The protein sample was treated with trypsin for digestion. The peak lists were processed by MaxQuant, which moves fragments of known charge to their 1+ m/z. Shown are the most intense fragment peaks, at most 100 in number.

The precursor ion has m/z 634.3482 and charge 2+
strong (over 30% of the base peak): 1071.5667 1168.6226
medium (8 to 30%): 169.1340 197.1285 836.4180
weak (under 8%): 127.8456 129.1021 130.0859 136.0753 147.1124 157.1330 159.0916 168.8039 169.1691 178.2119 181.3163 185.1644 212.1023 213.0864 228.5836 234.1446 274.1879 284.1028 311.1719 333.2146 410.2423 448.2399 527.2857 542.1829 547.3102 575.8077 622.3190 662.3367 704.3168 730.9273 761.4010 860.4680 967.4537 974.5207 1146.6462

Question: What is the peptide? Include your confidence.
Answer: VPPNVVDVDVSK
Chance of being right: 99%

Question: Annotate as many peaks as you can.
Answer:
  1168.62 y11
  1071.57 y10
  169.13 a2
  197.13 b2
  662.34 y6
  333.21 y3
  761.40 y7
  147.11 y1
  974.52 y9
  860.47 y8
  129.10 y1-H2O
  311.17 int. PNV
  622.32 int. PPNVVD
  234.14 y2
  575.81 y11-H2O++
  547.31 y5
  212.10 int. PN
  130.09 y1-NH3
  448.24 y4
  527.29 y10-H2O++
  410.24 int. PNVV